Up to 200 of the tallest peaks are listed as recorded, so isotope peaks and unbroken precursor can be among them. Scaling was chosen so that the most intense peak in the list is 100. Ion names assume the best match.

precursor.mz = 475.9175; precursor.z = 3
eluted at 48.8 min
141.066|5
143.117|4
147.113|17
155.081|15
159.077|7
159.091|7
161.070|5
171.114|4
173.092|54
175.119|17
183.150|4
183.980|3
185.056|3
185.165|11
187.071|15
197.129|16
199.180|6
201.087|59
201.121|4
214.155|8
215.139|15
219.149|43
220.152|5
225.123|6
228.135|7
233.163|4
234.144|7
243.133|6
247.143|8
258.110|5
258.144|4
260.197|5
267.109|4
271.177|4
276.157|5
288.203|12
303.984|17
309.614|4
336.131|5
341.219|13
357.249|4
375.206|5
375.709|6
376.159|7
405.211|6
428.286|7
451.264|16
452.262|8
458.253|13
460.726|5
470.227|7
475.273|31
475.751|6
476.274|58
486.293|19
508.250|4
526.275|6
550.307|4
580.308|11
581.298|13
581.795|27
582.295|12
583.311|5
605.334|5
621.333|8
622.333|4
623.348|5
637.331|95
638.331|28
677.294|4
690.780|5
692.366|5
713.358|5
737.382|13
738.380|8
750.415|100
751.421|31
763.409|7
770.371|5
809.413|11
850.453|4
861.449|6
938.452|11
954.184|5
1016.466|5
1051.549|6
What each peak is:
ion	m/z
a2	219.149
y10-17(2+)	581.795
y4	486.293
y1	147.113
y10-18(2+)	581.298
internal VQL	341.219
y10-17(2+)+i	582.295
y8	938.452
y7	809.413
b2	247.143
y9(2+)	526.275
y7(2+)	405.211
y9	1051.549
b3	375.206
y5-18	605.334
y2	276.157
a2+i	220.152
y5	623.348
y8-18(2+)	460.726
y2-18	258.144
Best candidate: FVQLEGEHPLEK
Conf.: 0.99
Modified residues: none
Chemical formula: C65H100N16O20
Error: +0.5 ppm
Share of listed intensity explained: 21%
Cleavages seen: 8 of 11
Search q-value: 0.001
Protein's organism: Bos taurus
Residues whose order the peaks leave open: F1-V2, G6-E7, P9-L10

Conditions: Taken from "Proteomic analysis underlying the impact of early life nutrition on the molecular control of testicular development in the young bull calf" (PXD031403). Sample from Bos taurus. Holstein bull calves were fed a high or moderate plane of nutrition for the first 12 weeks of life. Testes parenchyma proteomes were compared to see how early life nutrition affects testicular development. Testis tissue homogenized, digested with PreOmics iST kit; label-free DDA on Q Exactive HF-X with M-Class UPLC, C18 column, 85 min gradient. The sample: material: testes parenchyma. Protease: trypsin. The method of fragmentation was HCD.